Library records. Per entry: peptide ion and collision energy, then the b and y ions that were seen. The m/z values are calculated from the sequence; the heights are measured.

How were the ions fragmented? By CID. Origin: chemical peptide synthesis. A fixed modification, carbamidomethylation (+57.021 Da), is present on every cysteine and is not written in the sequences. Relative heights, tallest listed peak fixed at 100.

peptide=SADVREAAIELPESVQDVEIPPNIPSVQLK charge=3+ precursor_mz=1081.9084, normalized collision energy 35
1092.6411(100) = y10
1020.0000(53) = b19++
546.8242(41) = y10++
671.4086(27) = y6
1155.6005(26) = b11
955.4787(25) = b18++
913.4738(13) = b9
1045.0624(13) = y19++
898.5356(11) = y8
1042.5164(11) = b10
1205.7252(11) = y11
1335.6847(11) = b25++
995.5884(10) = y9
1334.7678(8) = y12
784.4927(7) = y7
996.5360(6) = y18++
1287.1583(6) = b24++
1381.6958(6) = b13
1549.3063(6) = b29++
1428.7349(5) = b27++
800.3897(4) = b8
1166.1257(4) = y21++
1433.8362(4) = y13
1492.7642(4) = b28++
658.3155(3) = b6
838.9645(3) = y15++
905.9445(3) = b17++
1222.6677(3) = y22++
1230.6163(3) = b23++
1436.2767(3) = y26++
1567.7963(3) = b15
529.2729(2) = b5
603.3663(2) = y11++
667.8876(2) = y12++
729.3526(2) = b7
848.4310(2) = b16++
888.4987(2) = y16++
932.0148(2) = y17++
1101.6045(2) = y20++
1173.5948(2) = b22++
1258.1863(2) = y23++
1293.7048(2) = y24++
1379.2007(2) = b26++
1548.8632(2) = y14
1676.9218(2) = y15
388.2554(1) = y3
498.2979(1) = y9++
626.8303(1) = b12++
1252.6532(1) = b12

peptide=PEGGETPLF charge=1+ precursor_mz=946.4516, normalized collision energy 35
571.2358(100) = b6
781.3727(93) = b8
376.2231(31) = y3
477.2708(27) = y4
470.1881(20) = b5
720.3563(20) = y7
341.1456(11) = b4
668.2886(11) = b7
849.3989(11) = y8
284.1241(4) = b3
663.3348(4) = y6

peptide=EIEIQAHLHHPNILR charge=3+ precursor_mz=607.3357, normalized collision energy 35
789.4366(100) = y13++
724.9153(85) = y12++
568.8254(68) = y9++
668.3733(67) = y11++
612.3828(56) = y5
500.2960(53) = y8++
375.2245(33) = y6++
766.9020(28) = b13++
443.7539(27) = y7++
467.7533(26) = b8++
515.3300(22) = y4
372.1765(20) = b3
823.4441(20) = b14++
845.9786(15) = y14++
749.4417(14) = y6
536.2827(13) = b9++
886.5006(12) = y7
306.6950(11) = y5++
485.2606(11) = b4
604.8122(9) = b10++
613.3192(9) = b5
999.5847(9) = y8
175.1190(7) = y1
201.1472(7) = y3++
243.1339(7) = b2
821.4152(7) = b7
1071.5582(7) = b9
258.1686(6) = y4++
401.2871(6) = y3
411.2112(6) = b7++
684.3563(6) = b6
710.3600(6) = b12++
653.3386(5) = b11++
288.2030(4) = y2
1208.6171(4) = b10
934.4993(1) = b8

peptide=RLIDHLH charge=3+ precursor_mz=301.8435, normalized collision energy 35
203.6135(100) = y3++
270.1924(93) = b2
383.2765(68) = b3
498.3035(54) = b4
156.0768(46) = y1
269.1608(39) = y2
261.1270(32) = y4++
318.1848(29) = b5++
406.2197(29) = y3
521.2466(29) = y4
374.7269(11) = b6++

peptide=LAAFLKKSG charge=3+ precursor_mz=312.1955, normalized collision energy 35
411.2476(100) = y8++
375.7291(49) = y7++
185.1284(4) = b2
340.2105(3) = y6++

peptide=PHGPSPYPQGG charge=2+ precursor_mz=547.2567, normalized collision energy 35
736.3413(100) = b7
481.2299(61) = b9++
358.1721(56) = y4
509.7407(19) = b10++
618.2882(13) = y6
476.2252(11) = b5
498.7303(6) = y10++
235.1190(4) = b2
417.2007(4) = b8++
521.2354(4) = y5
859.3945(4) = y9
261.1194(3) = y3
833.3940(3) = b8
961.4526(3) = b9
573.2780(2) = b6
802.3730(2) = y8
292.1404(1) = b3
705.3203(1) = y7

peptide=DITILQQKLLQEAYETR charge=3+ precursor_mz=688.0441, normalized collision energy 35
917.5071(100) = y15++
747.9299(97) = b13++
568.2725(90) = y4
810.4412(85) = y13++
712.4114(73) = b12++
753.8992(55) = y12++
639.3097(50) = y5
896.4108(50) = y7
583.8608(48) = b10++
768.3522(43) = y6
647.8901(37) = b11++
866.9832(32) = y14++
527.3188(31) = b9++
829.4616(25) = b14++
405.2092(23) = y3
1053.6302(23) = b9
1166.7144(19) = b10
556.3341(18) = b5
625.8406(17) = y10++
893.9829(17) = b15++
448.7090(14) = y7++
1009.4949(14) = y8
443.2500(13) = b4
470.7767(13) = b8++
276.1666(10) = y2
505.2511(10) = y8++
940.5462(10) = b8
812.4512(9) = b7
944.5068(8) = b16++
330.1660(7) = b3
229.1183(4) = b2
561.7931(2) = y9++
1122.5790(2) = y9
1294.7729(2) = b11

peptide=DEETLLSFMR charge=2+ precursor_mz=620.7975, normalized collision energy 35
653.3439(100) = y5
540.2599(97) = y4
701.3352(65) = b6
588.2512(61) = b5
563.2841(45) = y9++
453.2278(42) = y3
766.4280(30) = y6
996.5182(30) = y8
788.3672(27) = b7
867.4757(27) = y7
475.1671(23) = b4
1066.4762(18) = b9
245.0768(15) = b2
374.1194(13) = b3
306.1594(11) = y2
498.7628(11) = y8++
935.4357(6) = b8
175.1190(4) = y1
327.1756(3) = y5++
434.2415(3) = y7++
383.7177(1) = y6++

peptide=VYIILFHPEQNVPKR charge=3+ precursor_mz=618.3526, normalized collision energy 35
795.9594(100) = y13++
739.4174(54) = y12++
682.8753(26) = y11++
877.4910(11) = y14++
263.1390(10) = b2
552.7991(10) = y9++
967.5320(7) = y8
602.3912(6) = b5
626.3333(6) = y10++
376.2231(5) = b3
484.2696(5) = y8++
489.3072(5) = b4
400.2667(3) = y3
741.4366(2) = y6
749.4596(2) = b6
886.5186(2) = b7
556.8106(1) = b9++
727.3956(1) = b12++
870.4792(1) = y7

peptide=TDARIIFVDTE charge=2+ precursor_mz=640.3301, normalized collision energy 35
916.5251(100) = b8
670.3882(46) = b6
610.2719(41) = y5
566.8035(35) = b10++
817.4567(25) = b7
364.1351(24) = y3
1031.5520(20) = b9
557.3042(12) = b5
463.2035(11) = y4
249.1081(9) = y2
1132.5997(9) = b10
217.0819(6) = b2
516.2797(5) = b9++
458.7662(4) = b8++
723.3560(4) = y6
444.2201(2) = b4
589.8062(2) = y10++
836.4400(2) = y7
532.2928(1) = y9++
1063.5782(1) = y9

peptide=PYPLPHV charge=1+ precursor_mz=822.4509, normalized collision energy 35
562.3348(100) = y5
352.1979(82) = y3
705.3719(19) = b6
471.2602(9) = b4
725.3981(8) = y6
255.1452(4) = y2
358.1761(3) = b3
568.3130(3) = b5
261.1234(2) = b2
465.2820(2) = y4